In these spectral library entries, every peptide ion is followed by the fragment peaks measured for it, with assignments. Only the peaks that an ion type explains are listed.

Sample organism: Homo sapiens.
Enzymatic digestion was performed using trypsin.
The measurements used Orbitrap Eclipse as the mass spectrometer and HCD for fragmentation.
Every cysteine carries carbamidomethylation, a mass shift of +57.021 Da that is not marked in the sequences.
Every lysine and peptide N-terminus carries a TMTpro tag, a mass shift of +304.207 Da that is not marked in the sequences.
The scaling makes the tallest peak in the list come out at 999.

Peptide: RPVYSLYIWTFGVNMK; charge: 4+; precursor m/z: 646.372
```text
592.343  999 [b7(2+)]
451.320  951 [y1]
120.081  750 [imm. F]
159.092  718 [imm. W]
648.885  624 [b8(2+)]
649.386  624 [b8(2+)+i]
136.076  516 [imm. Y]
696.403  440 [y3]
582.360  329 [y2]
1183.677  317 [b7]
1297.765  286 [b8+i]
305.215  280 [tag ion]
510.812  252 [b6(2+)]
1296.760  228 [b8]
1269.769  221 [a8+i]
1268.765  219 [a8]
783.945  212 [b10-18(2+)+i]
783.443  197 [b10-18(2+)]
1020.615  186 [b6]
792.949  175 [b10(2+)+i]
197.128  173 [internal PV]
742.426  171 [b9(2+)+i]
679.377  157 [y3-17]
1155.682  146 [a7]
741.925  143 [b9(2+)]
992.620  112 [a6]
852.491  107 [y5]
792.449  107 [b10(2+)]
454.270  84 [b5(2+)]
835.466  81 [y5-17]
306.145  77 [internal TFG]
205.097  59 [internal FG]
```
How sure: strong, 90%

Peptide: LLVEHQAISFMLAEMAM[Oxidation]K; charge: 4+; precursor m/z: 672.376
```text
548.328  999 [b7(2+)]
512.809  856 [b6(2+)]
639.381  843 [b9-18(2+)]
451.320  766 [y1]
712.916  731 [b10-18(2+)]
604.870  630 [b8(2+)]
787.441  404 [b11(2+)]
759.494  358 [b4]
648.387  289 [b9(2+)]
605.396  285 [y3-64]
534.358  284 [y2-64]
598.356  248 [y2]
448.780  226 [b5(2+)]
669.393  206 [y3]
418.298  204 [b1]
120.081  198 [imm. F]
721.921  182 [b10(2+)]
896.553  171 [b5]
305.214  157 [tag ion]
110.071  157 [imm. H]
630.452  141 [b3]
736.434  127 [y4-64]
531.383  120 [b2]
843.984  84 [b12(2+)]
201.086  79 [internal AE]
1024.616  62 [b6]
539.321  59 [b7-18(2+)]
800.438  55 [y4]
596.356  49 [b8-17(2+)]
390.303  49 [a1]
314.172  46 [internal LAE]
```
How sure: strong, 90%

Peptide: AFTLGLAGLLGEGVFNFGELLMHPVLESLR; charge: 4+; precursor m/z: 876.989
```text
794.474  999 [b5]
813.483  513 [y7]
1035.617  249 [b8]
624.369  241 [b3]
950.542  239 [y8]
1081.582  176 [y9]
737.453  138 [b4]
1494.817  132 [y13+i]
907.558  130 [b6]
1194.666  129 [y10]
120.081  121 [imm. F]
606.358  113 [b3-18]
1493.814  107 [y13]
523.321  103 [b2]
262.119  88 [internal FN]
978.595  84 [b7]
375.235  82 [y3]
1307.750  77 [y11]
376.252  76 [b1]
244.093  64 [internal GEG]
187.071  62 [internal GE]
175.119  61 [y1]
1641.884  54 [y14+i]
171.113  52 [internal LG]
617.362  52 [y5]
719.442  49 [b4-18]
879.564  45 [a6]
143.118  42 [internal LG-28]
242.150  41 [internal GLA]
110.071  36 [imm. H]
300.155  34 [internal LGE]
504.278  34 [y4]
1640.880  32 [y14]
234.124  32 [internal FN-28]
1148.700  31 [b9]
1437.795  31 [y12+i]
197.128  30 [internal PV]
334.140  30 [internal FGE]
776.463  27 [b5-18]
716.431  26 [y6]
1436.792  25 [y12]
448.183  22 [internal NFGE]
169.133  21 [internal PV-28]
709.457  21 [a4]
933.521  21 [y8-17]
```
How sure: very strong, 99%